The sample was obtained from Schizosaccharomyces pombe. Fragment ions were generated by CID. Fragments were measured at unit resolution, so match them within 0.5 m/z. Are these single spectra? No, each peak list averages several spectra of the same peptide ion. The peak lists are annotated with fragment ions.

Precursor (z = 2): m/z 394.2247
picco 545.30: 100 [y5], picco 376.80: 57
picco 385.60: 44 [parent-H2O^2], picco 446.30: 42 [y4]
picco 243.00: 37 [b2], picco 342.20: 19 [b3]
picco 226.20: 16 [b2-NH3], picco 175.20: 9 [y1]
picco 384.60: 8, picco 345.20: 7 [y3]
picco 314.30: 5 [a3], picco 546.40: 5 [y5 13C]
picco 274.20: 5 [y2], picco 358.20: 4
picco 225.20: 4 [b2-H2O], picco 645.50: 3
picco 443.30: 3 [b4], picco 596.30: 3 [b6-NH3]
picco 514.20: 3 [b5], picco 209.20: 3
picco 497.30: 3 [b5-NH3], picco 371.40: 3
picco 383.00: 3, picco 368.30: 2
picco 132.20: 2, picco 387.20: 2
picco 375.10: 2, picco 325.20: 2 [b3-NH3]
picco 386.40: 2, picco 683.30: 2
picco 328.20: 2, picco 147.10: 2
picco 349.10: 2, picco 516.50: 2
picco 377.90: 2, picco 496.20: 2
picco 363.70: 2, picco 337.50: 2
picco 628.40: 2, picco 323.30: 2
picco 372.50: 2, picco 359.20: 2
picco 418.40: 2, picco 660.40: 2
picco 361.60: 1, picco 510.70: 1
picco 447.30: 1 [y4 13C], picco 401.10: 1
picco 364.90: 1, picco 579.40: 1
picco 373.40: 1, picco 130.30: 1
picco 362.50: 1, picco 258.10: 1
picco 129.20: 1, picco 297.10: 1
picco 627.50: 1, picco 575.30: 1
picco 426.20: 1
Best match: NQVTAVR (confident)
Bonds covered: 5 of 6; Protein: Putative proline--tRNA ligase C19C7.06 (prs1, O60155); Protein's organism: Schizosaccharomyces pombe